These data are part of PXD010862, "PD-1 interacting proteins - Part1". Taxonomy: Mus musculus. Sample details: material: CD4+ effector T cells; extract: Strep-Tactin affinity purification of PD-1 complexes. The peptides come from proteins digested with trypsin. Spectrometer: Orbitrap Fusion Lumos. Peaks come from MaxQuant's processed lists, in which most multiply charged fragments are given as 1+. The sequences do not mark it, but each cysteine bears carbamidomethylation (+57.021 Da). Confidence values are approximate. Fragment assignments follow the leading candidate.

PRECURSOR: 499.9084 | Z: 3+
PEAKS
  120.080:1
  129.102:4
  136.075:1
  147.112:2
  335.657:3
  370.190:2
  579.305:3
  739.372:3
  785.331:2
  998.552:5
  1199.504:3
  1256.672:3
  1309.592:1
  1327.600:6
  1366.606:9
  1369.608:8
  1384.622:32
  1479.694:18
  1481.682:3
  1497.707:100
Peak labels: 147.11 [y1], 335.66 [y6++], 785.33 [y7], 1199.50 [y11], 1327.60 [y12], 1384.62 [y13], 129.10 [y1-H2O], 1309.59 [y12-H2O], 1366.61 [y13-H2O], 1497.71 [prec]
Putative IDs:
- LGKDAVEDLESVGK and a calcium ion in place of two protons (+37.947 Da), position not fixed by the fragments	low, 40%
Measured neutral mass: 1496.703 Da